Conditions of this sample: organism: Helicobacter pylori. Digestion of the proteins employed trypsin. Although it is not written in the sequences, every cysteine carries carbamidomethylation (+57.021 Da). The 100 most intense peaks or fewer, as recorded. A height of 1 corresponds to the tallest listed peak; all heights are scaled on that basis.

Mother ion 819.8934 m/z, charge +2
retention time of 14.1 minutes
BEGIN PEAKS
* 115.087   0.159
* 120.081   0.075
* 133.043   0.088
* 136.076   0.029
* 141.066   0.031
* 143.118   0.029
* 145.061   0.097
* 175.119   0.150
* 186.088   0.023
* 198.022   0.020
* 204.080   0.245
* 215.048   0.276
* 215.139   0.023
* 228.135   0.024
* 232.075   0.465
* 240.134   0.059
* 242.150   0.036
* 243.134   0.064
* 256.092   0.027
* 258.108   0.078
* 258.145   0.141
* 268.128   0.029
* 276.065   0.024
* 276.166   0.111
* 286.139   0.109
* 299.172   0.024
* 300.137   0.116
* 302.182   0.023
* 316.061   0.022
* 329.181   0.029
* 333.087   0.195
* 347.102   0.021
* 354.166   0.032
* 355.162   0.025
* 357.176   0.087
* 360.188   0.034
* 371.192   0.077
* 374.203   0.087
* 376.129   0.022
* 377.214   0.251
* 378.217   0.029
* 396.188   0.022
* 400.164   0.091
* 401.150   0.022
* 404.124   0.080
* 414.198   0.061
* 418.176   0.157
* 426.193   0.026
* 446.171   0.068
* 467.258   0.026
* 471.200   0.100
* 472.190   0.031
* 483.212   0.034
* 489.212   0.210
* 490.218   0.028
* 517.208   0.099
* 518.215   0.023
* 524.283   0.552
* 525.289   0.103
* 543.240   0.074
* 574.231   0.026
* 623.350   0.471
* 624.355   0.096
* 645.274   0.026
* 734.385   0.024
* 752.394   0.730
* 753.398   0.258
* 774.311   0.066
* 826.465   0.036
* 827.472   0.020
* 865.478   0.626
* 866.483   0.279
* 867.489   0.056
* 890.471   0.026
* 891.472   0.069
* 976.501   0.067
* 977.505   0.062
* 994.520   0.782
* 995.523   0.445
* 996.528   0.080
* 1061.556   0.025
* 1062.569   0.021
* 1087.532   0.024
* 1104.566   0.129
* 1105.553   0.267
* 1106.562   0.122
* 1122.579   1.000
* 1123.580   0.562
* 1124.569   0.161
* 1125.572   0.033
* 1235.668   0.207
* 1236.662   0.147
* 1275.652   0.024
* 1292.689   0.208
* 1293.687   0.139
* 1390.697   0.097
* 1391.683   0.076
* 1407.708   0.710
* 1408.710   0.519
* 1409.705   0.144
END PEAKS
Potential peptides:
1. ACN(deam)GIQEIEVFTTR (0.99)
Formula: C69H111N19O25S | Monoisotopic mass: 1637.7719 Da | Intensity explained: 83% | Bond coverage: 12 of 13 | Precursor neutral mass: 1637.772 Da
Peak annotations:
| m/z | ion |
|---|---|
| 120.081 | imm F |
| 133.043 | imm C(cam) |
| 175.119 | y1 |
| 204.080 | a2 |
| 215.139 | EI-CO internal |
| 232.075 | b2 |
| 242.150 | IQ internal |
| 243.134 | EI internal |
| 258.108 | QE internal |
| 276.065 | CN(deam) internal |
| 276.166 | y2 |
| 286.139 | N(deam)GI internal |
| 299.172 | GIQ internal |
| 333.087 | CN(deam)G internal |
| 347.102 | b3 |
| 360.188 | y3-NH3 |
| 371.192 | IQE internal |
| 376.129 | a4 |
| 377.214 | y3 |
| 378.217 | y3 iso1 |
| 404.124 | b4 |
| 414.198 | N(deam)GIQ internal |
| 446.171 | CN(deam)GI internal |
| 489.212 | a5 |
| 490.218 | a5 iso1 |
| 517.208 | b5 |
| 518.215 | b5 iso1 |
| 524.283 | y4 |
| 525.289 | y4 iso1 |
| 623.350 | y5 |
| 624.355 | y5 iso1 |
| 734.385 | y6-H2O |
| 752.394 | y6 |
| 753.398 | y6 iso1 |
| 774.311 | b7 |
| 865.478 | y7 |
| 866.483 | y7 iso1 |
| 867.489 | y7 iso2 |
| 994.520 | y8 |
| 995.523 | y8 iso1 |
| 996.528 | y8 iso2 |
| 1104.566 | y9-H2O |
| 1105.553 | y9-NH3 |
| 1106.562 | y9-NH3 iso1 |
| 1122.579 | y9 |
| 1123.580 | y9 iso1 |
| 1124.569 | y9 iso2 |
| 1125.572 | y9 iso3 |
| 1235.668 | y10 |
| 1236.662 | y10 iso1 |
| 1275.652 | y11-NH3 |
| 1292.689 | y11 |
| 1293.687 | y11 iso1 |
| 1390.697 | y12-NH3 |
| 1391.683 | y12-NH3 iso1 |
| 1407.708 | y12 |
| 1408.710 | y12 iso1 |
| 1409.705 | y12 iso2 |